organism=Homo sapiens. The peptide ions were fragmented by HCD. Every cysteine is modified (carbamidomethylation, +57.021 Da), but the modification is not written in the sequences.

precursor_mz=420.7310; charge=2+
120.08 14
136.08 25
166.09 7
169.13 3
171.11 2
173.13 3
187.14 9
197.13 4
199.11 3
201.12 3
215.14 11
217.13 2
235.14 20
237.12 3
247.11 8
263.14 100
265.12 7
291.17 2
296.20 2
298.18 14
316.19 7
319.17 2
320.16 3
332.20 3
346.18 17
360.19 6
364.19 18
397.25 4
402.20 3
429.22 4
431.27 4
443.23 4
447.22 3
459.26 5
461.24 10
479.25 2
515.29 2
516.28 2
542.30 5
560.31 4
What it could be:
* VYTLTPF, probability 60%
Observed mass: 839.447 Da
Annotation:
| m/z | ion |
|---|---|
| 166.09 | y1 |
| 263.14 | b2 |
| 364.19 | b3 |
| 346.18 | b3-H2O |
| 459.26 | b4-H2O |
| 560.31 | b5-H2O |
| 235.14 | a2 |
| 171.11 | int TP-CO |
| 187.14 | int TL-CO |
| 197.13 | int TL-H2O |
| 199.11 | int TP |
| 215.14 | int TL |
| 237.12 | int YT-CO |
| 247.11 | int YT-H2O |
| 265.12 | int YT |
| 298.18 | int TLT-H2O |
| 316.19 | int TLT |
| 479.25 | int YTLT |
| 120.08 | immonium F |
| 136.08 | immonium Y |